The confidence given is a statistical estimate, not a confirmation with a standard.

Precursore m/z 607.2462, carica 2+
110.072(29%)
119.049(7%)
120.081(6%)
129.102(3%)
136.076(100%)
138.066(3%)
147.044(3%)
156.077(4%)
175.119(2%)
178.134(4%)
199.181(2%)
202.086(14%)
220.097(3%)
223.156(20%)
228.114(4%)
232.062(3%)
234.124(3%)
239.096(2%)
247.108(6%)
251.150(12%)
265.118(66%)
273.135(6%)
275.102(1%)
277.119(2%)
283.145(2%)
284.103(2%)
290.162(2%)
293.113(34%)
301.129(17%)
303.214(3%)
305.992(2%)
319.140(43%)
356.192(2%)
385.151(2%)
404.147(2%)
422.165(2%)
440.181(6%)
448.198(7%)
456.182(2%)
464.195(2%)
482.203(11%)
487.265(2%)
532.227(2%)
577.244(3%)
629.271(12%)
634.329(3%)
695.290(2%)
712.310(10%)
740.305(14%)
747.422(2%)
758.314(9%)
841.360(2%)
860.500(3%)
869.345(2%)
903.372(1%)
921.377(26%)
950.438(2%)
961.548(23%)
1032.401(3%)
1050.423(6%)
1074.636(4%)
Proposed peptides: {"YEYEFYHY": "99%"}
Precursor error: +1.2 ppm | Share of listed intensity explained: 69% | Protein match: Uronyl 2-sulfotransferase (UST, Q9Y2C2) | Location: 343-350 | Organism: Homo sapiens | Measured neutral mass: 1212.478 Da
Fragment ions: {"319.140": "y2", "482.203": "y3", "629.271": "y4", "758.314": "y5", "921.377": "y6", "1050.423": "y7", "293.113": "b2", "1032.401": "b7", "301.129": "y2-H2O", "464.195": "y3-H2O", "740.305": "y5-H2O", "903.372": "y6-H2O", "275.102": "b2-H2O", "265.118": "a2", "277.119": "int. EF", "440.181": "int. YEF", "448.198": "int. FYH", "577.244": "int. EFYH", "110.072": "imm(H)", "120.081": "imm(F)", "136.076": "imm(Y)"}

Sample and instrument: Derived from Homo sapiens. Ions fragmented via HCD.